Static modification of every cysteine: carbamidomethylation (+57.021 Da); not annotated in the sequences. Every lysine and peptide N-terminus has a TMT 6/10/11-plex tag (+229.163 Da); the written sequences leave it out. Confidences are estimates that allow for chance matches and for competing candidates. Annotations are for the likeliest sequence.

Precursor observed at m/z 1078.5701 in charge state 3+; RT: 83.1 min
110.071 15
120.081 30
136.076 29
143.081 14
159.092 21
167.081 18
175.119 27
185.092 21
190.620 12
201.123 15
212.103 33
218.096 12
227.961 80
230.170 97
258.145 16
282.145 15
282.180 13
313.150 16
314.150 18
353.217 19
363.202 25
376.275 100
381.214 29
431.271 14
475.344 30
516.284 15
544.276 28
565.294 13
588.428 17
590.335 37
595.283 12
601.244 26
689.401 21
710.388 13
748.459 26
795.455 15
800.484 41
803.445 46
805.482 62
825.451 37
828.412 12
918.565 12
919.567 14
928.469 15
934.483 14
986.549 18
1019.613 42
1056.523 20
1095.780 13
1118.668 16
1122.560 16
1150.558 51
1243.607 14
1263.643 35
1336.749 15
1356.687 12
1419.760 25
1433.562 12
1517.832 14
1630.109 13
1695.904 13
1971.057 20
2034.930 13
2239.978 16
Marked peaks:
175.119 → y(1)
431.271 → y(5)++
1419.760 → y(10)
710.388 → y(10)++
1971.057 → y(15)
590.335 → b(4)
689.401 → b(5)
803.445 → b(6)
934.483 → b(7)
1150.558 → b(9)
1263.643 → b(10)
1122.560 → a(9)
230.170 → cleaved tag
Best candidate: ASTTVNMSEIPNINISNLEDLESKR 90%
Chemical formula: C131[13C]8H235N35[15N]2O48S; Monoisotopic mass: 3232.7015 Da; Explained intensity: 27%; Bond coverage: 9 of 24; From protein: Lethal(2) giant larvae protein (l(2)gl, P08111); Residues: 1095-1119; Taxon: Drosophila melanogaster; Observed mass: 3232.688 Da

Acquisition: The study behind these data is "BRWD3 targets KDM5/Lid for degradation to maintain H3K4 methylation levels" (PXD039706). The analysed material came from Drosophila melanogaster. The sample: material: embryos; time: 18-24 h after egg laying; extract: anti-HA immunoprecipitation; mixed conditions: BRWD3-HA IP and Oregon-R control IP, 3 replicates each. Peptides were generated by digestion with trypsin. Fragmentation: HCD; instrument: Orbitrap Fusion.